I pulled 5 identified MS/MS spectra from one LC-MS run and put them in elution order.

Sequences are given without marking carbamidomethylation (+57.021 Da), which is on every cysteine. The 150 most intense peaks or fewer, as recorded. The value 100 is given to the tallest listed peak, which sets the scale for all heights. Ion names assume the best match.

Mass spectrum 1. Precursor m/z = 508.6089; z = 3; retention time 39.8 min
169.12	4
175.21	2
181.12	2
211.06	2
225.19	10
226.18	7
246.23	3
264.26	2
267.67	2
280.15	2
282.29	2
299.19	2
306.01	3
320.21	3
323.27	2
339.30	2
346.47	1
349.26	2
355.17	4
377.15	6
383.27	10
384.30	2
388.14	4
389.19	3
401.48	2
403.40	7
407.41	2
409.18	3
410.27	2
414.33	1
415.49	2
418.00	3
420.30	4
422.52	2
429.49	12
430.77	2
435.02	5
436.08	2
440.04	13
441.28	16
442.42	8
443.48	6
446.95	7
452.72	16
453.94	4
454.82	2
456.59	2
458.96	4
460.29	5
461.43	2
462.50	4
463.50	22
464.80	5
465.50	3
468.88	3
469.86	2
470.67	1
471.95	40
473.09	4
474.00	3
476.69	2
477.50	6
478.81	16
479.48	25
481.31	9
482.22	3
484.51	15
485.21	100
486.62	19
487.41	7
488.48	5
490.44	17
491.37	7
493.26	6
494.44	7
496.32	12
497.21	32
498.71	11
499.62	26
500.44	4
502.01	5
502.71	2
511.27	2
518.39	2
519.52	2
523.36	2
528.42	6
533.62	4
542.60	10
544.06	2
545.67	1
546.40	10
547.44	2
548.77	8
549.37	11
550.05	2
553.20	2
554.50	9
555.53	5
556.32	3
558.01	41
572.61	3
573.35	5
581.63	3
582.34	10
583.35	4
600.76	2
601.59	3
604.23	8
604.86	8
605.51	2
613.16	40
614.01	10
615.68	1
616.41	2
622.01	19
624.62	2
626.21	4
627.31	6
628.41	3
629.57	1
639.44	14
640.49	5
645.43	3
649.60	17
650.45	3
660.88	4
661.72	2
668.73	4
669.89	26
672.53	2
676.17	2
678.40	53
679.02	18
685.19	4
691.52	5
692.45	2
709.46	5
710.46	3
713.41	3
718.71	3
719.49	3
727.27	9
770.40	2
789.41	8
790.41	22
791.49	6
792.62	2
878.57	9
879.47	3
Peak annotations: y(3) +FIR[Label:13C(6)] (441.28) | y(4) +L (554.50) | y(5) +H (691.52) | y(7)++ +HN (471.95) | y(9)++ +GD (558.01) | y(10)++ +Q (622.01) | y(11)++ +L (678.40) | y(11)+++ (452.72) | y(12)++ +P (727.27) | y(12)+++ (485.21) | b(2) +AP (169.12) | b(6) (582.34) | b(10)++ (542.60) | b(6) 13C (583.35) | y(5) 13C (692.45)
Matches: {"APLQGDHNHLFIR[Label:13C(6)]": "near certain"}

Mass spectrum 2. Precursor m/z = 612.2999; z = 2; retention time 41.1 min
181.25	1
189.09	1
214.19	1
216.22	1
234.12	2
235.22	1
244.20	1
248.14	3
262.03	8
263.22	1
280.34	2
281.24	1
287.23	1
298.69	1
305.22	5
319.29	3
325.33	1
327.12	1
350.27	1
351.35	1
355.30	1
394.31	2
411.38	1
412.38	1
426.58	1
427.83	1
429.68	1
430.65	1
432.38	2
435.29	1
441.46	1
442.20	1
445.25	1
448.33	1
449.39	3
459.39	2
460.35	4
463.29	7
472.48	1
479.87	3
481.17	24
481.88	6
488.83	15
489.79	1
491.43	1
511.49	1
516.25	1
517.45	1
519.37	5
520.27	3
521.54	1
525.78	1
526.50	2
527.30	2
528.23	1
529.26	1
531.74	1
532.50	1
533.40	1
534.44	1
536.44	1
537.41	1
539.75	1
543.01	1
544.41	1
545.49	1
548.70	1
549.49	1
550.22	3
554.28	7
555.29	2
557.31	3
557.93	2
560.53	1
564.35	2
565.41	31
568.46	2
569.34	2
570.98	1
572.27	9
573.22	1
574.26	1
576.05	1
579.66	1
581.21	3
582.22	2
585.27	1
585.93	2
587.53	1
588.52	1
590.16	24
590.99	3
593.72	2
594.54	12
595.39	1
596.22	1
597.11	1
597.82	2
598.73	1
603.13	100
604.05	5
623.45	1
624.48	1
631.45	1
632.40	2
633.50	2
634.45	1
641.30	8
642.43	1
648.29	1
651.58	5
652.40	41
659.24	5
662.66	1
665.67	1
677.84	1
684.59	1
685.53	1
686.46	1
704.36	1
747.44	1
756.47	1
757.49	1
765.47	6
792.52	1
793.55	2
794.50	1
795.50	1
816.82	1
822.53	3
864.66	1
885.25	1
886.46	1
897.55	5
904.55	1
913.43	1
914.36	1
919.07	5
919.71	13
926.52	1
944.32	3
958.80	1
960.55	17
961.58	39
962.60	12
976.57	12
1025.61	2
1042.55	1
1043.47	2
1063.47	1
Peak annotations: y(2) +VR[Label:13C(6)] (280.34) | y(5) +PGM (565.41) | y(6) +S (652.40) | y(7) +L (765.47) | y(8) +G (822.53) | y(9) +P (919.71) | y(9)++ (460.35) | y(10) +G (976.57) | y(10)++ (488.83) | b(2) +CS (248.14) | b(3) +G (305.22) | b(6) +PGL (572.27) | b(7) +S (659.24) | b(10) +PGM (944.32) | b(11) +V (1043.47) | b(6)-H2O (554.28) | b(7)-H2O (641.30) | precursor-H2O++ (603.13) | b(6) 13C (573.22) | b(7)-H2O 13C (642.43)
Matches: {"CSGPGLSPGMVR[Label:13C(6)]": "near certain"}

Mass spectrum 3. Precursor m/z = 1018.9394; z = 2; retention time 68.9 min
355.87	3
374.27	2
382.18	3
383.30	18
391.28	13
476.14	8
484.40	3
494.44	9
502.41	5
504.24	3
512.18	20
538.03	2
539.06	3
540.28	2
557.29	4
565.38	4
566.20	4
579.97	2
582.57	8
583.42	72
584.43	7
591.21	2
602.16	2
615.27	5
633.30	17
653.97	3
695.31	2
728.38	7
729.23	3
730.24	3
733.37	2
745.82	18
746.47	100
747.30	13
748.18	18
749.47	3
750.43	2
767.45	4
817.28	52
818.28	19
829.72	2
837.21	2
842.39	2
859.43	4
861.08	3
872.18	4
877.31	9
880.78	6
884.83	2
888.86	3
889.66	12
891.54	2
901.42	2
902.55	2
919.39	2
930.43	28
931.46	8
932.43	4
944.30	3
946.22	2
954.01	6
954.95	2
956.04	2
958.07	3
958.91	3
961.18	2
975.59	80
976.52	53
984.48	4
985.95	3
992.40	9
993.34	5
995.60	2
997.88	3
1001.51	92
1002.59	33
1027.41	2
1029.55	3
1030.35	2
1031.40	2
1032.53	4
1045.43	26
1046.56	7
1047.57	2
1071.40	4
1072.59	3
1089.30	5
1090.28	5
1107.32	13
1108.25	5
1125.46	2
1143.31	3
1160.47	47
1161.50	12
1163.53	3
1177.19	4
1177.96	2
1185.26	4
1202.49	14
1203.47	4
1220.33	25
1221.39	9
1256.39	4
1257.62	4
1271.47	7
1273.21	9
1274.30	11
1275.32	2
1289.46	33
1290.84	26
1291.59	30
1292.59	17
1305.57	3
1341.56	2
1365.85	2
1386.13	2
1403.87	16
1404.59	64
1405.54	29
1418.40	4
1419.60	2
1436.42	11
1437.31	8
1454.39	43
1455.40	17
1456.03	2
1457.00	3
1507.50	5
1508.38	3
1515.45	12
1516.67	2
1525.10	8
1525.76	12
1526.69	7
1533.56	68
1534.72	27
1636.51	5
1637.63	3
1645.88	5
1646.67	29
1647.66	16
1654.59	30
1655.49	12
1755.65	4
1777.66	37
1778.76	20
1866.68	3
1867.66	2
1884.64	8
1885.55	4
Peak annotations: y(3) +TEK[Label:13C(6)] (383.30) | y(4) +E (512.18) | y(5) +A (583.42) | y(6) +Y (746.47) | y(7) +A (817.28) | y(8) +L (930.43) | y(9) +D (1045.43) | y(10) +D (1160.47) | y(11) +E (1289.46) | y(12) +D (1404.59) | y(13) +E (1533.56) | y(14) +L (1646.67) | y(15) +M (1777.66) | y(15)++ (889.66) | b(4) (504.24) | b(5) +E (633.30) | b(6) +D (748.18) | b(7) +E (877.31) | b(8) +D (992.40) | b(9) +D (1107.32) | b(10) +L (1220.33) | b(11) +A (1291.59) | b(12) +Y (1454.39) | b(14) +AE (1654.59) | b(15) +T (1755.65) | b(16) +E (1884.64) | y(6)-H2O (728.38) | y(9)-H2O (1027.41) | y(11)-H2O (1271.47) | b(5)-H2O (615.27) | b(9)-H2O (1089.30) | b(10)-H2O (1202.49) | b(12)-H2O (1436.42) | b(13)-H2O (1507.50) | b(14)-H2O (1636.51) | b(16)-H2O (1866.68) | a(4) (476.14) | y(5) 13C (584.43) | y(6) 13C (747.30) | y(7) 13C (818.28) | y(8) 13C (931.46) | b(8) 13C (993.34) | y(9) 13C (1046.56) | b(9) 13C (1108.25) | y(10) 13C (1161.50) | b(10) 13C (1221.39) | b(11) 13C (1292.59) | y(12) 13C (1405.54) | b(12)-H2O 13C (1437.31) | b(12) 13C (1455.40) | b(13)-H2O 13C (1508.38) | y(13) 13C (1534.72) | y(14) 13C (1647.66) | b(14) 13C (1655.49) | y(15) 13C (1778.76) | b(16) 13C (1885.55)
Matches: {"MQMLEDEDDLAYAETEK[Label:13C(6)]": "near certain"}

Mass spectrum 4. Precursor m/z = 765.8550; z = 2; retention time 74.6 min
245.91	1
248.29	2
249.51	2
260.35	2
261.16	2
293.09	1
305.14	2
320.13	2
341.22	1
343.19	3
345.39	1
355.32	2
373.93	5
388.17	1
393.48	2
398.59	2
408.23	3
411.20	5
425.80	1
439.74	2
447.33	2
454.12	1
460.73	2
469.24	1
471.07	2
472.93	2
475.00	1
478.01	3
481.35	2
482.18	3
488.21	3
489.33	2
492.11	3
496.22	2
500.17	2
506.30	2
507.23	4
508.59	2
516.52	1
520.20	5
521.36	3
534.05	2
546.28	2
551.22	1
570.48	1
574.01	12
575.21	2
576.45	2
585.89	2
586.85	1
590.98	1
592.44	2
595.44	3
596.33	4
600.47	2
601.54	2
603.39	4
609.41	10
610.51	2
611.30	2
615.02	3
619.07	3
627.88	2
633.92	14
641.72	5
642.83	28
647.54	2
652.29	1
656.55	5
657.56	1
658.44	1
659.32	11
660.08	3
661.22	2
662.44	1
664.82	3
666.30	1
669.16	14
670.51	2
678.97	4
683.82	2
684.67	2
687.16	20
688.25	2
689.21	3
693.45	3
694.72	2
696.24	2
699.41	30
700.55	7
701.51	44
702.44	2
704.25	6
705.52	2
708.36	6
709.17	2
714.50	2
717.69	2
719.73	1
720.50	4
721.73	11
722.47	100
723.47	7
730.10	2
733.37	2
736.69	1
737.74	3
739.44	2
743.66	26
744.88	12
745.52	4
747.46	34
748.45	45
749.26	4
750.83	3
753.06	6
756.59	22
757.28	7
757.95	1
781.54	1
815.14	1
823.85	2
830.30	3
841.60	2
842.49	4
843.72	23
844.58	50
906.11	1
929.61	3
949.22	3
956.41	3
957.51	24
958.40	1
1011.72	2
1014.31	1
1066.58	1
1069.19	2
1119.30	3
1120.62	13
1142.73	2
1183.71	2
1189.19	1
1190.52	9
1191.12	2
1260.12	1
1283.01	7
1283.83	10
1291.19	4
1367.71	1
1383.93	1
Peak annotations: y(6) (747.46) | y(7) +P (844.58) | y(8) +L (957.51) | y(9) +Y (1120.62) | y(10) +Y (1283.83) | y(10)++ (642.83) | y(11)++ +C (722.47) | b(3) +SCY (411.20) | b(4) +Y (574.01) | b(5) +L (687.16) | b(9) (1190.52) | b(5)-H2O (669.16) | a(4) (546.28) | a(5) (659.32) | b(4) 13C (575.21) | b(5) 13C (688.25) | y(8) 13C (958.40)
Matches: {"SCYYLPCFVTSK[Label:13C(6)]": "near certain"}

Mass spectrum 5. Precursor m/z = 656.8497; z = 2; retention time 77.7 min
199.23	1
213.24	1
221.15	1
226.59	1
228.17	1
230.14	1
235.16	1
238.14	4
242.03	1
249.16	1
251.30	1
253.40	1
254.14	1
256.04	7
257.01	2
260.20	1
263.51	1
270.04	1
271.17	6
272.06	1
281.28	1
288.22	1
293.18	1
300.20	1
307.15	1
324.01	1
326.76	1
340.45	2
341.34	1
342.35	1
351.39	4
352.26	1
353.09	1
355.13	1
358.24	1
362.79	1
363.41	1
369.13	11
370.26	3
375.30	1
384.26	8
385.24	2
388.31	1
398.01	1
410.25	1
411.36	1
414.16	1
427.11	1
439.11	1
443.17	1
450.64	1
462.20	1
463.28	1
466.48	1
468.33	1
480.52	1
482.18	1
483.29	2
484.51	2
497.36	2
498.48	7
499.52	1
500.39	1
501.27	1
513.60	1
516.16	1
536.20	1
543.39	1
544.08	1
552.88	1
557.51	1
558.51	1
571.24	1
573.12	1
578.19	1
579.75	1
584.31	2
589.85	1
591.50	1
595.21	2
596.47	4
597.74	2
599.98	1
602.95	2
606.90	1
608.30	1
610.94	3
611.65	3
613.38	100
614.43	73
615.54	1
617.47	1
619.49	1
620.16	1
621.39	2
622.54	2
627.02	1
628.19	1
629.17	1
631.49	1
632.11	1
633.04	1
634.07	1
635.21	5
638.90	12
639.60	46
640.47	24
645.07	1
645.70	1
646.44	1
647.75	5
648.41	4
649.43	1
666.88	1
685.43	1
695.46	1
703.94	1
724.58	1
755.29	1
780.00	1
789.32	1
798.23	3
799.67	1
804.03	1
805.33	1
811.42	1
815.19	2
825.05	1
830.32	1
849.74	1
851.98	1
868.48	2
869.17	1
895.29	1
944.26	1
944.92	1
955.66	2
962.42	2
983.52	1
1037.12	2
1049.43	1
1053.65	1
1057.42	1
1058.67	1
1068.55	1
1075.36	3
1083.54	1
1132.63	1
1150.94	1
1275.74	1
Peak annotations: y(2) +GR[Label:13C(6)] (238.14) | y(3) +I (351.39) | y(4) +F (498.48) | y(5) +L (611.65) | y(8) +GSL (868.48) | y(9) +S (955.66) | b(8) (815.19) | b(10) +FI (1075.36) | b(8)-NH3 (798.23) | precursor-H2O++ (647.75) | y(3) 13C (352.26) | y(4) 13C (499.52)
Matches: {"DNQSGSLLFIGR[Label:13C(6)]": "very likely"}

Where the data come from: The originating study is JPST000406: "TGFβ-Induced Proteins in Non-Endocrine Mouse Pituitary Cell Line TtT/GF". The sample analysed here came from Mus musculus. The sample: strain: TtT/GF; material: cultured cells; silac mix: vehicle (light) and TGFβ (heavy); fraction: fraction 17. For digestion, trypsin was used. Acquisition instrument: LTQ Orbitrap. Fragment masses are of low resolution, good to about 0.5 m/z.